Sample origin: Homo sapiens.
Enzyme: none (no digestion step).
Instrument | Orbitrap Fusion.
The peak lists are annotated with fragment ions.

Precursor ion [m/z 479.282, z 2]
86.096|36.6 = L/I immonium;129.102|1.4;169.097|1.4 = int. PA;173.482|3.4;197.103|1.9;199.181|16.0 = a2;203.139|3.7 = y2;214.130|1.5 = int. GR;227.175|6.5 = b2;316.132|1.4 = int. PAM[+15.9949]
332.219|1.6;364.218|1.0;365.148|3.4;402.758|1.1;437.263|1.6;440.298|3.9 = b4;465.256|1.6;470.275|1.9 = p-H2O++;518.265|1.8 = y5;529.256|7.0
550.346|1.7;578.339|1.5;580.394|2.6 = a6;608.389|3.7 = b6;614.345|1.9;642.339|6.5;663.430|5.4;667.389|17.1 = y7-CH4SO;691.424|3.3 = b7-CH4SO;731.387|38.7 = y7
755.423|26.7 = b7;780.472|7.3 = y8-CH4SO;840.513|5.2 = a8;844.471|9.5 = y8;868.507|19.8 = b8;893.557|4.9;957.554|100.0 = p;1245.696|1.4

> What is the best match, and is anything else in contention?
LLGRPAM[+15.9949]LA
Conf.: confident

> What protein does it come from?
TOX high mobility group box family member 2 (TOX2, Q96NM4), residues 166 to 174.

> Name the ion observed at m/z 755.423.
The ion at m/z 755.423 is b7, corresponding to the first 7 residues (LLGRPAM), charge 1+.

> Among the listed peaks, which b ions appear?
b2, b4, b6, b7 and b8.

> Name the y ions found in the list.
y2, y5, y7 and y8.